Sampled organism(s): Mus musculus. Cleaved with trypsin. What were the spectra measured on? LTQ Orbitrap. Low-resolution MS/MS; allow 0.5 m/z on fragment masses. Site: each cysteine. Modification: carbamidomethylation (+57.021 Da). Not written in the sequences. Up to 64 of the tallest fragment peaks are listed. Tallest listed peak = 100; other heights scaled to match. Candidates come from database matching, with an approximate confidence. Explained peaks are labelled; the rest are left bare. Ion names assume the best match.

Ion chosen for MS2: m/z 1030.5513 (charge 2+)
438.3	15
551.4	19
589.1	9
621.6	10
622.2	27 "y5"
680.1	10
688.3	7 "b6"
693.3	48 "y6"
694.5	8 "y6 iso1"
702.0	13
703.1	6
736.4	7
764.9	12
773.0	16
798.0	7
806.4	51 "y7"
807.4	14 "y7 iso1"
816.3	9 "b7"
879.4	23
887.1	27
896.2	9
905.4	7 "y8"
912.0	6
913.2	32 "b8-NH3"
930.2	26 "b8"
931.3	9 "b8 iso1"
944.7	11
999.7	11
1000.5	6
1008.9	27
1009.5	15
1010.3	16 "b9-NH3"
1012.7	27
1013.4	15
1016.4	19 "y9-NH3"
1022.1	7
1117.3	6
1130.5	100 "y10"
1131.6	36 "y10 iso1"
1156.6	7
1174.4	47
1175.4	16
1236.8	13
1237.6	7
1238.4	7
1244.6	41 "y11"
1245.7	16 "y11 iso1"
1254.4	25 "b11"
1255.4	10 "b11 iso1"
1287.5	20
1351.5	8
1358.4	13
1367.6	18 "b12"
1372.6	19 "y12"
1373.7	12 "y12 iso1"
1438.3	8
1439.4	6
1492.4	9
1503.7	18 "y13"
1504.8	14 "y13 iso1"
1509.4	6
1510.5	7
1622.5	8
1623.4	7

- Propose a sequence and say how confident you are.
  LTDQVMQNPQVLAALQER[Label:13C(6)]
Reliability: 99%